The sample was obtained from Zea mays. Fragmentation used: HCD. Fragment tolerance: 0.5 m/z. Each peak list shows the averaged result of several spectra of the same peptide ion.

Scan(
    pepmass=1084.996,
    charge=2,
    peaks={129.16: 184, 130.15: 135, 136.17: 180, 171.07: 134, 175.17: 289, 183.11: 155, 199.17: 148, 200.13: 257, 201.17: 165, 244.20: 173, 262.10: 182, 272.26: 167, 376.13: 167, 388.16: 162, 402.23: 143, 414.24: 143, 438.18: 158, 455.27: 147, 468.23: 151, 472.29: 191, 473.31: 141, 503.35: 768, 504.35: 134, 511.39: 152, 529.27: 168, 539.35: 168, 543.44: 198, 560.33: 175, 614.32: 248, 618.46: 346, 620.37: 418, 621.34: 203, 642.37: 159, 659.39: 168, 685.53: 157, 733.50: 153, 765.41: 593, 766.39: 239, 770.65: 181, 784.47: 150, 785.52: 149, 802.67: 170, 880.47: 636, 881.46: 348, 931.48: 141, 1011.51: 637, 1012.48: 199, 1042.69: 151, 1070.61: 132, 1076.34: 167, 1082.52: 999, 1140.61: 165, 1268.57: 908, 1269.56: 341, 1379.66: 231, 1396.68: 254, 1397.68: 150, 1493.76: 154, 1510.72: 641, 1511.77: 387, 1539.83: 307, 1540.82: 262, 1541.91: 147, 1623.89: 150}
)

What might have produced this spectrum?
VATC[+57.0215]NLNQWAMDFDTNLR 0.99

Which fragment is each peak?
y9+ 1082.52 | y10+ 1268.57 | y4+ 503.35 | y12+ 1510.72 | y8+ 1011.51 | y7+ 880.47 | y6+ 765.41 | y12+ 13C 1511.77 | y7+ 13C 881.46 | y5+ 618.46 | y10+ 13C 1269.56 | y1+ 175.17 | y11+ 1396.68 | y6+ 13C 766.39 | y11-NH3+ 1379.66 | y8+ 13C 1012.48 | a3+ 244.20 | b6+ 659.39 | b5-NH3+ 529.27 | prec-H2O++ 1076.34 | b3+ 272.26 | b10-H2O+ 1140.61 | b6-NH3+ 642.37 | y12-NH3+ 1493.76 | y11+ 13C 1397.68 | y13+ 1623.89 | y3+ 402.23 | b4-H2O+ 414.24 | y4+ 13C 504.35 | b2+ 171.07 | b9-NH3+ 1070.61

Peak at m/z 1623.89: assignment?
The peak at m/z 1623.89 is assigned to y13+, which represents the last 13 residues (LNQWAMDFDTNLR), charge 1+.

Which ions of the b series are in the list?
b2, b3 and b6.

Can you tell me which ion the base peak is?
m/z 1082.52 is labelled y9+, which refers to the last 9 residues (AMDFDTNLR), charge 1+.

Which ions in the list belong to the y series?
y1, y3, y4, y5, y6, y7, y8, y9, y10, y11, y12 and y13.